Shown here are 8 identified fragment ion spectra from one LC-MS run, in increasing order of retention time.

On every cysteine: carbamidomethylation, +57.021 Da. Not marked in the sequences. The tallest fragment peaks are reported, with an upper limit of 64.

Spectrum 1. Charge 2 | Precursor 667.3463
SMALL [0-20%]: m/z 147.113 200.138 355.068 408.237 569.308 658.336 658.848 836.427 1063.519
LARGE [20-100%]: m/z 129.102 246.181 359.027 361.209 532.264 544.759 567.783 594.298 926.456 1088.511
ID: AKAHDEIAHDVK (confidence 99%)
Precursor error: -0.4 ppm
Explained peaks:
mz,ion
147.113,y1
246.181,y2
361.209,y3
569.308,y5
926.456,y8
1063.519,y9
532.264,y9++
567.783,y10++
200.138,b2
408.237,b4
836.427,b8
1088.511,b10
544.759,b10++
594.298,b11++
129.102,y1-H2O
658.336,precursor-H2O++

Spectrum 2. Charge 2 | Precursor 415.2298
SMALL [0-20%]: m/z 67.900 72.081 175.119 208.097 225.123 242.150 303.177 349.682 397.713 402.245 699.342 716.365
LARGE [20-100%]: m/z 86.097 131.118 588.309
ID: LQGEVQR (confidence 99%)
Precursor error: -0.4 ppm
Explained peaks:
mz,ion
175.119,y1
303.177,y2
402.245,y3
588.309,y5
716.365,y6
242.150,b2
699.342,y6-NH3
349.682,y6-H2O++
225.123,b2-NH3
72.081,imm. V
86.097,imm. L/I

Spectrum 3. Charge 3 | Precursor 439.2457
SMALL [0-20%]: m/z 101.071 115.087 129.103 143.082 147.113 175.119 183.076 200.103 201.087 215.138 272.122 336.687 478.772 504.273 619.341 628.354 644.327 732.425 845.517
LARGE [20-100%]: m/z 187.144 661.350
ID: AQAAEIIEQSKK (confidence 90%)
Precursor error: +0.7 ppm
Explained peaks:
mz,ion
147.113,y1
619.341,y5
732.425,y6
845.517,y7
200.103,b2
129.103,y1-H2O
478.772,y8-H2O++
183.076,b2-NH3
272.122,internal AAE
101.071,imm. Q

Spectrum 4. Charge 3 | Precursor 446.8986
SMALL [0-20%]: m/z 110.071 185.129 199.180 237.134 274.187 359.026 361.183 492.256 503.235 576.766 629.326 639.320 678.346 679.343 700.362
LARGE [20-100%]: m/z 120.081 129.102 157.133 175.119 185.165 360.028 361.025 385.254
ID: HVSPAFAEDPLR (confidence 99%)
Precursor error: +0.9 ppm
Explained peaks:
mz,ion
175.119,y1
385.254,y3
629.326,y5
700.362,y6
237.134,b2
492.256,b5
639.320,b6
110.071,imm. H
120.081,imm. F

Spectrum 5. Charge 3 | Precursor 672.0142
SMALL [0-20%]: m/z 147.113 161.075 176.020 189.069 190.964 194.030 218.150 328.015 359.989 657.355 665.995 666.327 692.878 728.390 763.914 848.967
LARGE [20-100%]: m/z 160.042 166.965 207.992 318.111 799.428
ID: GMEVAAAAGGGGAKTPDEIIAK (confidence 90%)
Precursor error: +0.3 ppm
Explained peaks:
mz,ion
147.113,y1
218.150,y2
657.355,y14++
692.878,y15++
728.390,y16++
763.914,y17++
799.428,y18++
848.967,y19++
189.069,b2
318.111,b3
161.075,a2
666.327,precursor-NH3+++

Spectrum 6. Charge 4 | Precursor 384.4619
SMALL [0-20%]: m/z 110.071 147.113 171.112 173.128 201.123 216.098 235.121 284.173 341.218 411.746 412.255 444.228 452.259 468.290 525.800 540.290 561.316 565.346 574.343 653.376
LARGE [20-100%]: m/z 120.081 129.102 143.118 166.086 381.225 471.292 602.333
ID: GLNEADIEKLAPHK (confidence 99%)
Precursor error: +2.2 ppm
Explained peaks:
mz,ion
147.113,y1
284.173,y2
381.225,y3
452.259,y4
565.346,y5
411.746,y7++
468.290,y8++
525.800,y9++
561.316,y10++
171.112,b2
129.102,y1-H2O
143.118,a2
235.121,internal PH
110.071,imm. H

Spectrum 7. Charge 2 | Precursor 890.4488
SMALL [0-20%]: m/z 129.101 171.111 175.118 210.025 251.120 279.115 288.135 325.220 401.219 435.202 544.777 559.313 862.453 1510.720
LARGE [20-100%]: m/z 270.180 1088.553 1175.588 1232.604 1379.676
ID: IGVMFGSPETTTGGNALK (confidence 90%)
Precursor error: -2.4 ppm
Explained peaks:
mz,ion
559.313,y6
862.453,y9
1088.553,y11
544.777,y11++
1175.588,y12
1232.604,y13
1379.676,y14
1510.720,y15
171.111,b2
270.180,b3
401.219,b4
129.101,y1-H2O
251.120,internal MF-CO
279.115,internal MF
288.135,internal GVM
435.202,internal GVMF

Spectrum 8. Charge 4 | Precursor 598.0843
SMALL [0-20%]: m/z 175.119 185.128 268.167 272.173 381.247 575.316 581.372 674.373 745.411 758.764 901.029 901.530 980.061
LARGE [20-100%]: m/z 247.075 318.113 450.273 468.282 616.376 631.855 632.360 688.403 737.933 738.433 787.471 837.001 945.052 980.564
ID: MDALASQVVVLISHLQRPQQR (confidence 99%)
Precursor error: +0.9 ppm
Explained peaks:
mz,ion
175.119,y1
575.316,y9++
631.855,y10++
688.403,y11++
737.933,y12++
787.471,y13++
837.001,y14++
901.029,y15++
247.075,b2
318.113,b3
980.061,b18++
185.128,internal AL
632.360,y10++ iso1
738.433,y12++ iso1

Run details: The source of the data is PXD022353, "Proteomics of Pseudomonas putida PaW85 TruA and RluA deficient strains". Source species: Pseudomonas putida KT2440. Conditions of this sample: strain: PaW85 (KT2440 isogenic); material: whole cells; genotype: wild type; medium: M9 glucose + casamino acids; time: mid-log phase. enzyme=trypsin. Tandem mass spectra were obtained on LTQ Orbitrap XL.